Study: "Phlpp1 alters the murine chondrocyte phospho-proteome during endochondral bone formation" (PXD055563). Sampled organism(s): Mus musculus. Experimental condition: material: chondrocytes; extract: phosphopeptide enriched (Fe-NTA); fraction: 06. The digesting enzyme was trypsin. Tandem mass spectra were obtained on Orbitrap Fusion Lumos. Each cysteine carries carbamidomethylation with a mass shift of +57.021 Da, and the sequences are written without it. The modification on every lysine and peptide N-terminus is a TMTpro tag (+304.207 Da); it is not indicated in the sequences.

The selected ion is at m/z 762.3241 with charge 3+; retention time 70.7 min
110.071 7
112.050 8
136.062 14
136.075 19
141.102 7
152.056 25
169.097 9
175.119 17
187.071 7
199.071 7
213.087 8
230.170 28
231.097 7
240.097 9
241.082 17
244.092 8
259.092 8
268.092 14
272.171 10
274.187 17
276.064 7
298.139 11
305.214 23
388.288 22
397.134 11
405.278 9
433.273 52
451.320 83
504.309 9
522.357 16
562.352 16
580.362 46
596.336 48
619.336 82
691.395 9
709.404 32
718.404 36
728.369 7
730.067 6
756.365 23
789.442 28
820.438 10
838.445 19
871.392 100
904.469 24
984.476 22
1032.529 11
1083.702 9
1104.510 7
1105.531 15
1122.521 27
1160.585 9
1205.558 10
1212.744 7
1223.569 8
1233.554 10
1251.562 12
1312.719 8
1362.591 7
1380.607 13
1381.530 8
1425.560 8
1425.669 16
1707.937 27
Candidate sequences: {"GAYCDLS[Phospho]S[Phospho]EEEEK": "confident, 99%"}
Mods: phosphorylation on S7 and phosphorylation on S8
Elemental formula: C77[13C]14H145N17[15N]4O40P2S
Theoretical neutral mass: 2283.9505 Da
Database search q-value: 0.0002
Organism: Mus musculus
Precursor neutral mass: 2283.950 Da
Annotation:
110.071 7 unknown
112.050 8 unknown
136.062 14 unknown
136.075 19 immonium Y
141.102 7 unknown
152.056 25 unknown
169.097 9 unknown
175.119 17 unknown
187.071 7 unknown
199.071 7 unknown
213.087 8 unknown
230.170 28 unknown
231.097 7 int(EE-CO)
240.097 9 unknown
241.082 17 int(EE-H2O)
244.092 8 unknown
259.092 8 int(EE)
268.092 14 unknown
272.171 10 unknown
274.187 17 unknown
276.064 7 int(CD)
298.139 11 unknown
305.214 23 whole tag
388.288 22 unknown
397.134 11 unknown
405.278 9 a2
433.273 52 b2
451.320 83 y1
504.309 9 unknown
522.357 16 unknown
562.352 16 y2-H2O
580.362 46 y2
596.336 48 b3
619.336 82 unknown
691.395 9 y3-H2O
709.404 32 y3
718.404 36 unknown
728.369 7 a4
730.067 6 unknown
756.365 23 b4
789.442 28 unknown
820.438 10 y4-H2O
838.445 19 y4
871.392 100 b5
904.469 24 unknown
984.476 22 b6
1032.529 11 unknown
1083.702 9 unknown
1104.510 7 unknown
1105.531 15 unknown
1122.521 27 unknown
1160.585 9 unknown
1205.558 10 unknown
1212.744 7 unknown
1223.569 8 unknown
1233.554 10 unknown
1251.562 12 unknown
1312.719 8 unknown
1362.591 7 unknown
1380.607 13 unknown
1381.530 8 unknown
1425.560 8 unknown
1425.669 16 unknown
1707.937 27 unknown